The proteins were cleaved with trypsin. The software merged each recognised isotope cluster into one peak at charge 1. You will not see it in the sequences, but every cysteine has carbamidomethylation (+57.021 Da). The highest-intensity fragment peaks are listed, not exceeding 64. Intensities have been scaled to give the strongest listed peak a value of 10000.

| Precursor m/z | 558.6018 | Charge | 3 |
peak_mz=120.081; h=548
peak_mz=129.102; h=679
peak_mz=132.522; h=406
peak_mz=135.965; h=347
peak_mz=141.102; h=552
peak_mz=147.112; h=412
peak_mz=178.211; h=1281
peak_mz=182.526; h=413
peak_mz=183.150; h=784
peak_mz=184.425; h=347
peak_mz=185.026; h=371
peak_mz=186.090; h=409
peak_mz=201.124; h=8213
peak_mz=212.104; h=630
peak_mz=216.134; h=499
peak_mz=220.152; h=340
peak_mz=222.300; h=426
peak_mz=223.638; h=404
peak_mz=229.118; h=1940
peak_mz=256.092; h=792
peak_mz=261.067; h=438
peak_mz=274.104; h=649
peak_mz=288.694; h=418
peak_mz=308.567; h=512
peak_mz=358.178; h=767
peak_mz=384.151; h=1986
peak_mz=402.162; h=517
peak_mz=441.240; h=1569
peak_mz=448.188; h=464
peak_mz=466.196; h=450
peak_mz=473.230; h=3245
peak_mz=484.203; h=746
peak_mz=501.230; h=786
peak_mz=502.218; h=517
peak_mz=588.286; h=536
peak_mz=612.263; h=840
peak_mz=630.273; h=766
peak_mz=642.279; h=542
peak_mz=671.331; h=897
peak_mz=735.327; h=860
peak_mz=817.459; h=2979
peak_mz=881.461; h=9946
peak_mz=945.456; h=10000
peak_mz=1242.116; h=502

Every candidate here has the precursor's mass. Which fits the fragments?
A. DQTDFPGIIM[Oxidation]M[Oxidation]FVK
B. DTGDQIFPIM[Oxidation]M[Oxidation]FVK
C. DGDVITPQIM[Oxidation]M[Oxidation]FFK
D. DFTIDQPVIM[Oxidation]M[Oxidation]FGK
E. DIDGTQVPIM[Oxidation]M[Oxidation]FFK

Choose E, DIDGTQVPIM[Oxidation]M[Oxidation]FFK. Counting the matched b and y ions gives 1 for A, 3 for B, 3 for C, 1 for D and 8 for E.

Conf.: near certain, 99%
Peak annotations:
120.081 → Imm-F
129.102 → y1-H2O
147.112 → y1
201.124 → a2
229.118 → b2
256.092 → DGT-H2O internal
274.104 → DGT internal
358.178 → PIM[Oxidation] internal
402.162 → DGTQ internal
473.230 → y7 2+
484.203 → b5-H2O
502.218 → b5
588.286 → y4
612.263 → b6-H2O
630.273 → b6
735.327 → y5
881.461 → y7-CH4SO
945.456 → y7